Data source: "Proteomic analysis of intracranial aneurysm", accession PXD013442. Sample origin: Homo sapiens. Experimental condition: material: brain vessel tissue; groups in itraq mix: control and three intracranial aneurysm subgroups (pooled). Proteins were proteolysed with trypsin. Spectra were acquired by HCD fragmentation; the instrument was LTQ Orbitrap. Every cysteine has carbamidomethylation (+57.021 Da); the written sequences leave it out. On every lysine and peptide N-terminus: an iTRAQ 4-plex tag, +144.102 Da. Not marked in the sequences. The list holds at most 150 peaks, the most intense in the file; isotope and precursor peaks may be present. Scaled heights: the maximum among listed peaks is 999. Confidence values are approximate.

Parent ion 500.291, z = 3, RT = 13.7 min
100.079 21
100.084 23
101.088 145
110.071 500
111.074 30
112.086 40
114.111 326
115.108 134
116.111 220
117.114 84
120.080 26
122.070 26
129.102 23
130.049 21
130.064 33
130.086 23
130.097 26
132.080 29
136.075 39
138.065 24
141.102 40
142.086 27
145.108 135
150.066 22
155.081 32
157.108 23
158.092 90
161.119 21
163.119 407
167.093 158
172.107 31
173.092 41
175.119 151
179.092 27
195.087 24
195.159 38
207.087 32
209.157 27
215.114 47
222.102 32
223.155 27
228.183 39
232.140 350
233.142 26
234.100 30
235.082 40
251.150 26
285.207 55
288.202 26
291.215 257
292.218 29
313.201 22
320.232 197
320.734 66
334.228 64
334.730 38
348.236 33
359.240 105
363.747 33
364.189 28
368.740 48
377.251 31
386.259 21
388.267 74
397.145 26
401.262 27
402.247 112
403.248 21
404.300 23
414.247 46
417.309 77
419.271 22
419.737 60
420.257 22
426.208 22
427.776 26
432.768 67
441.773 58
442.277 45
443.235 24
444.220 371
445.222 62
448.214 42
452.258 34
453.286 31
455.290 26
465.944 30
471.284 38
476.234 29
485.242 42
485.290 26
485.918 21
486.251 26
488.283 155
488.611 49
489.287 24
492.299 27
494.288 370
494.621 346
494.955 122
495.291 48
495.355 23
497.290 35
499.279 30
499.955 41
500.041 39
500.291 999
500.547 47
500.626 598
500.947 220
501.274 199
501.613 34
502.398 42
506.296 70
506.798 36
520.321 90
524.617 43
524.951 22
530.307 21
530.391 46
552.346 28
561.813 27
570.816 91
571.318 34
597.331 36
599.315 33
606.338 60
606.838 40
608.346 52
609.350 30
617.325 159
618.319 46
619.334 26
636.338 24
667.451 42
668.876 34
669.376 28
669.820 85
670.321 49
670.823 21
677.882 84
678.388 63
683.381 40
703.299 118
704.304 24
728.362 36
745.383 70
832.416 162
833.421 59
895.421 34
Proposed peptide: KIHSQEEALR [99%]
Modified residues: only the fixed ones
Theoretical neutral mass: 1497.8507 Da
Cleavages seen: 9 of 9
Protein match: Pyridoxal kinase (PDXK, O00764)
Protein positions: 161-170
Neutral mass: 1497.851 Da
Peak labels: imm. H = 110.071, imm. H isotope = 111.074, imm. R-NH3 = 112.086, reporter ion = 114.111, reporter ion = 115.108, reporter ion = 116.111, reporter ion = 117.114, whole tag = 145.108, y1-H2O+ = 157.108, y1-NH3+ = 158.092, y1+ = 175.119, b1++ = 209.157, y2+ = 288.202, b3++ = 334.228, b3++ isotope = 334.730, y3+ = 359.240, y6-H2O++ = 364.189, b4-H2O++ = 368.740, b1+ = 417.309, b5-H2O++ = 432.768, b5++ = 441.773, b5++ isotope = 442.277, y8-H2O++ = 476.234, y8++ = 485.242, y4+ = 488.283, y4+ isotope = 489.287, parent-H2O+++ = 494.288, parent-H2O+++ isotope = 494.621, parent-H2O+++ 2nd isotope = 494.955, parent-H2O+++ 3rd isotope = 495.291, b6-H2O++ = 497.290, parent+++ = 500.291, parent+++ isotope = 500.626, a2+ = 502.398, b6++ = 506.296, b6++ isotope = 506.798, b2+ = 530.391, b7-H2O++ = 561.813, b7++ = 570.816, b7++ isotope = 571.318, b8-H2O++ = 597.331, y5-H2O+ = 599.315, b8++ = 606.338, b8++ isotope = 606.838, y5+ = 617.325, b3+ = 667.451, y6-NH3+ = 728.362, y6+ = 745.383, y7+ = 832.416, y7+ isotope = 833.421